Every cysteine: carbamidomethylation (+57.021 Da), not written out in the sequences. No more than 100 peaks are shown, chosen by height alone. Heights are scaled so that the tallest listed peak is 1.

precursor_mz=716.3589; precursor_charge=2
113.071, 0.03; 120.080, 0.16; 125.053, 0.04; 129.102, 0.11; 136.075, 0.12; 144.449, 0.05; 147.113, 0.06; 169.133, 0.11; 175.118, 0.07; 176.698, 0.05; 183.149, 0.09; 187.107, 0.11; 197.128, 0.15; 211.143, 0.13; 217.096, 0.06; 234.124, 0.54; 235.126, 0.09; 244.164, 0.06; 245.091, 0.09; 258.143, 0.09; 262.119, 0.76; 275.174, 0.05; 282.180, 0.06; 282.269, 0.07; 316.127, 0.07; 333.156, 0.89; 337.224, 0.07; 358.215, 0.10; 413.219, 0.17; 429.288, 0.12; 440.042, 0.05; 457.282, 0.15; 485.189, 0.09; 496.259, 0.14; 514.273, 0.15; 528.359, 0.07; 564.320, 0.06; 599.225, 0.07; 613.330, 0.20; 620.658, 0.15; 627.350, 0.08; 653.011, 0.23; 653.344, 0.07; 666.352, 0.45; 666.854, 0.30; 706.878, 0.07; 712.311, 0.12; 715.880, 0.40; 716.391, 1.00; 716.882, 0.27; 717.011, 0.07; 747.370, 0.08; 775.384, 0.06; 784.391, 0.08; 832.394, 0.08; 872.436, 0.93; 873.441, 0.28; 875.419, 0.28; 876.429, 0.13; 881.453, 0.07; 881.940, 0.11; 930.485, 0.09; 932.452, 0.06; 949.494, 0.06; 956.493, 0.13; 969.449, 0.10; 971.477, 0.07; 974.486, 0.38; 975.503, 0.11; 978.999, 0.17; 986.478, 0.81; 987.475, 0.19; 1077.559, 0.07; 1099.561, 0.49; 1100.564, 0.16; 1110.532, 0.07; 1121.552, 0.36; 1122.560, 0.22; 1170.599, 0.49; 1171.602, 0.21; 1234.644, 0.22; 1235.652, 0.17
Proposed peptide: NFAINPEEEIQK
Chance of being right: 0.99
Mass error: -0.6 ppm
Explained intensity: 43%
Bonds covered: 7 of 11
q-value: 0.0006
Residues the ladder does not order: N1-F2, E7-I10
Fragment matches: [(147.11, "y1"), (275.17, "y2"), (775.38, "y6"), (872.44, "y7"), (986.48, "y8"), (1099.56, "y9"), (1170.60, "y10"), (262.12, "b2"), (333.16, "b3"), (129.10, "y1-H2O"), (258.14, "y2-NH3"), (969.45, "y8-NH3"), (245.09, "b2-NH3"), (316.13, "b3-NH3"), (234.12, "a2"), (485.19, "PEEE internal"), (120.08, "imm F"), (235.13, "a2 iso1"), (873.44, "y7 iso1"), (987.48, "y8 iso1"), (1100.56, "y9 iso1"), (1171.60, "y10 iso1")]

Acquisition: Enzyme used for proteolysis: trypsin. Run on LTQ Orbitrap, fragmented with HCD.